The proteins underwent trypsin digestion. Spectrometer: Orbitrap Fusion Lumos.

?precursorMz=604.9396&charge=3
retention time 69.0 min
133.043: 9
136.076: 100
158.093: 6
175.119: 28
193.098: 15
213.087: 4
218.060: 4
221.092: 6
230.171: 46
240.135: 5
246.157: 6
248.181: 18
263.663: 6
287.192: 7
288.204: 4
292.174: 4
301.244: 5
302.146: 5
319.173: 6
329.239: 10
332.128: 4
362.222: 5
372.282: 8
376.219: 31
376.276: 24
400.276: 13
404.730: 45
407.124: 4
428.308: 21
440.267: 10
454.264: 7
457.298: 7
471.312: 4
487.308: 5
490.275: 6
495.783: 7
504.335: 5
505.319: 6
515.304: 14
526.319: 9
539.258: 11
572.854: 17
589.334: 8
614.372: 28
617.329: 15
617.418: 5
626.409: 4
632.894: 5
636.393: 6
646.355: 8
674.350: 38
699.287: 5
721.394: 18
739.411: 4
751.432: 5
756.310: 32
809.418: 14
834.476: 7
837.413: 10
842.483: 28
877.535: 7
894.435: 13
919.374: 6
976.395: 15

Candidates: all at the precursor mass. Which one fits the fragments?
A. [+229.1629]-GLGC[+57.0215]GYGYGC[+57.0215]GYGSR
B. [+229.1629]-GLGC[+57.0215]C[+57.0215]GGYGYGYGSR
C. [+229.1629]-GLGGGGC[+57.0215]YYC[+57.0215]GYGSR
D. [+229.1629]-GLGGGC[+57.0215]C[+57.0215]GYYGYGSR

Answer: A

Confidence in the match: very strong
Peak identities: y1 (175.12); y3 (319.17); y5 (539.26); y6 (699.29); y7 (756.31); y8 (919.37); y9 (976.40); b1 (287.19); b2 (400.28); b3 (457.30); b4 (617.33); b5 (674.35); b6 (837.41); b7 (894.44); y1-NH3 (158.09); y3-NH3 (302.15); a2 (372.28); a4 (589.33); a5 (646.36); a6 (809.42); Imm-C(cam) (133.04); Imm-Y (136.08); whole tag (230.17)
Likely interfering peptide: [+229.1629]-VVPTTDHIDTEK[+229.1629] [z=3] - y1 (376.28); b2 (428.31); y2 (505.32); b4 (626.41); y4 (721.39); y5 (834.48); b6 (842.48)